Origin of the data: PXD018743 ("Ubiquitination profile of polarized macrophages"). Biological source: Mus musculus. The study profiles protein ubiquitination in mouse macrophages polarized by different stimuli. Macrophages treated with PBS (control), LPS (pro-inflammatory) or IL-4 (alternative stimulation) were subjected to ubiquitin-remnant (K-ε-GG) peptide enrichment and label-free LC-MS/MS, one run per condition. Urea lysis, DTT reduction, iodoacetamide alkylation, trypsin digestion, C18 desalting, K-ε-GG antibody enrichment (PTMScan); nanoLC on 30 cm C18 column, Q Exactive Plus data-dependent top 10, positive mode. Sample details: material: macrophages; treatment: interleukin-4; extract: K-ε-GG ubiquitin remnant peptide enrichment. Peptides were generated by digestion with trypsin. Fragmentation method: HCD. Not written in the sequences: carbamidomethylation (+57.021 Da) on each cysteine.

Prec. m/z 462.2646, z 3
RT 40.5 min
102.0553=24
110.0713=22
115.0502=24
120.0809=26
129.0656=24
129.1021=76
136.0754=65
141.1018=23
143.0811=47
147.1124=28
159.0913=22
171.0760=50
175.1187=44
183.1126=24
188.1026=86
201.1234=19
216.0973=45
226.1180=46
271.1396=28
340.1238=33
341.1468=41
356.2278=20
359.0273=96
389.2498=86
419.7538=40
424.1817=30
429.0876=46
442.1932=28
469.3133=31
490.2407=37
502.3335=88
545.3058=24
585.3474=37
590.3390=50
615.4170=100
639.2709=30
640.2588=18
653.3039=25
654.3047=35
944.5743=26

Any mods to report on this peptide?
Yes. The peptide carries the following: a diglycine remnant of ubiquitin on K10.

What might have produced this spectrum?
NTPQDTILLK(gg)K (very high, 99%)

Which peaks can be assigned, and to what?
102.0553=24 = n/a
110.0713=22 = n/a
115.0502=24 = n/a
120.0809=26 = n/a
129.0656=24 = n/a
129.1021=76 = y1-H2O
136.0754=65 = n/a
141.1018=23 = n/a
143.0811=47 = n/a
147.1124=28 = y1
159.0913=22 = n/a
171.0760=50 = n/a
175.1187=44 = n/a
183.1126=24 = n/a
188.1026=86 = a2
201.1234=19 = n/a
216.0973=45 = b2
226.1180=46 = n/a
271.1396=28 = n/a
340.1238=33 = n/a
341.1468=41 = int(PQD)
356.2278=20 = n/a
359.0273=96 = n/a
389.2498=86 = y2
419.7538=40 = n/a
424.1817=30 = b4-NH3
429.0876=46 = n/a
442.1932=28 = int(TPQD)
469.3133=31 = int(LLK(gg))
490.2407=37 = n/a
502.3335=88 = y3
545.3058=24 = n/a
585.3474=37 = y9++
590.3390=50 = n/a
615.4170=100 = y4
639.2709=30 = b6-H2O
640.2588=18 = b6-NH3
653.3039=25 = n/a
654.3047=35 = n/a
944.5743=26 = y7

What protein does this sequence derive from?
Transmembrane protein 273 (Tmem273, E9PVZ2), residues 74 to 84.